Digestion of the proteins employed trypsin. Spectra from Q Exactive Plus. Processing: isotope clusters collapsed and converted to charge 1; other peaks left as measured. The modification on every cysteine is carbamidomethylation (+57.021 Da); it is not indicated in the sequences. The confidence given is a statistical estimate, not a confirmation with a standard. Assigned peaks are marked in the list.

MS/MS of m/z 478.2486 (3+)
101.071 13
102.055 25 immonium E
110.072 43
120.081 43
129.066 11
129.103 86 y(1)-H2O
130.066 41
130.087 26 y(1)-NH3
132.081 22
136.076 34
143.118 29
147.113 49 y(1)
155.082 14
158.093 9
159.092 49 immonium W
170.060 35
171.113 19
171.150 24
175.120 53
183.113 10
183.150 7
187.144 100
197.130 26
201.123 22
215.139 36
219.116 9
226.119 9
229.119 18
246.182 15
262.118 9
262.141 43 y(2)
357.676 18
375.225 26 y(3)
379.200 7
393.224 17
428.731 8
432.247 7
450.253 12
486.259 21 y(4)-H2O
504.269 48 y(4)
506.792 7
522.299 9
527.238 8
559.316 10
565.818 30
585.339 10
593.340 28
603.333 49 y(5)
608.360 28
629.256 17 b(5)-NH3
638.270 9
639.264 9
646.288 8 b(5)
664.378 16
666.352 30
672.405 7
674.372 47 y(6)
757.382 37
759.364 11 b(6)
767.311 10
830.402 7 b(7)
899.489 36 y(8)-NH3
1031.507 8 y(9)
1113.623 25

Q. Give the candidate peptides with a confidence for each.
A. {"WSKDELAVELDK": 0.99}

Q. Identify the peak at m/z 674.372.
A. Peak m/z 674.372 -> y(6): the last 6 residues (AVELDK), charge 1+.

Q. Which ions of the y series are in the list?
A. y1, y2, y3, y4, y5, y6 and y9.

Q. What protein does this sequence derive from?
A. Glycerol-3-phosphate acyltransferase (plsB, A0A7H8UAJ0), residues 657 to 668.

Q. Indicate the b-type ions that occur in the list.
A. b5, b6 and b7.